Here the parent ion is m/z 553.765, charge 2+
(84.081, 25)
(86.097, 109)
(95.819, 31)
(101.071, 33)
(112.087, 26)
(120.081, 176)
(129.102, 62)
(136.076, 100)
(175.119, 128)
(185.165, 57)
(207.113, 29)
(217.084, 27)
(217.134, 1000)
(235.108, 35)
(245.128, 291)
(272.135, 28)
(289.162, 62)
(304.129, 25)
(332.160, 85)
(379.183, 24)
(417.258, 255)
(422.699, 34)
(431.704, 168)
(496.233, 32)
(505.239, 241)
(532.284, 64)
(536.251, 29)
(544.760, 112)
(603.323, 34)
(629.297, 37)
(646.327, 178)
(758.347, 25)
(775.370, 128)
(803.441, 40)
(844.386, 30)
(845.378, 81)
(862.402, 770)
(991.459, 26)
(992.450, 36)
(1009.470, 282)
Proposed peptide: PFSENDKNR - confident, 99%
PTMs: none | Formula: C46H71N15O17 | Bonds covered: 8 of 8 | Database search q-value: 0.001 | Protein: Major outer membrane protein OmpA (PBR_1963, D8DWD3) | Protein's organism: Segatella baroniae | Peptide ends: one end was not made by the enzyme | Residues whose order the peaks leave open: none
Peak annotations: 217.134 = a_2, 862.402 = y_7, 245.128 = b_2, 1009.470 = y_8, 417.258 = y_3, 505.239 = y_8++, 646.327 = y_5, 120.081 = imm. F, 431.704 = y_7++, 775.370 = y_6, 175.119 = y_1, 544.760 = precursor-H2O++, 332.160 = b_3, 845.378 = y_7-NH3, 532.284 = y_4, 289.162 = y_2, 629.297 = y_5-NH3, 992.450 = y_8-NH3, 235.108 = int FS, 422.699 = y_7-H2O++, 496.233 = y_8-H2O++, 844.386 = y_7-H2O, 207.113 = int FS-CO, 272.135 = y_2-NH3, 217.084 = int SE, 112.087 = imm. R-NH3, 991.459 = y_8-H2O, 84.081 = imm. K-NH3, 758.347 = y_6-NH3, 379.183 = y_6-H2O++

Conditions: The biological material was derived from Segatella baroniae B14. Recorded for this sample: strain: B14; material: cells; medium: M2-B. Enzyme: trypsin. For these measurements the instrument was Q Exactive HF and fragmentation was done by HCD.